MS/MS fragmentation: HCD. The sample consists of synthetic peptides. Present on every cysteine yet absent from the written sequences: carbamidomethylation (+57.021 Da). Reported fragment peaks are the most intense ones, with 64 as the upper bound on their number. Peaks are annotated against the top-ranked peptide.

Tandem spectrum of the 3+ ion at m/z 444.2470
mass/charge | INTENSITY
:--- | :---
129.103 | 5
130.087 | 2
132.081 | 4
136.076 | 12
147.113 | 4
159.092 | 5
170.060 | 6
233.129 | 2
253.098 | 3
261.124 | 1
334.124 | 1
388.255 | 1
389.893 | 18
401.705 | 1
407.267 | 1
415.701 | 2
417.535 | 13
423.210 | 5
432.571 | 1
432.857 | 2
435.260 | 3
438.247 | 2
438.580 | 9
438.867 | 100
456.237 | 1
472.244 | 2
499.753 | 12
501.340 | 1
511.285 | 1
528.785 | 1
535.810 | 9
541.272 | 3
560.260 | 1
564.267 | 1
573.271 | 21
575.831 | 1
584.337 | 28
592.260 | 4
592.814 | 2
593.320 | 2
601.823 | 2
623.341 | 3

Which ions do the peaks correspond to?
m/z 147.11: y1
m/z 388.26: y3
m/z 501.34: y4
m/z 535.81: y8++
m/z 584.34: y9++
m/z 389.89: y9+++
m/z 261.12: b2
m/z 415.70: b6++
m/z 472.24: b7++
m/z 528.79: b8++
m/z 592.81: b9++
m/z 129.10: y1-H2O
m/z 130.09: y1-NH3
m/z 233.13: a2
m/z 438.25: parent-H2O+++
m/z 423.21: REH internal
m/z 136.08: Y immonium
m/z 593.32: b9++ M+1

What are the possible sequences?
YPFREHLLQK (confident, 99%)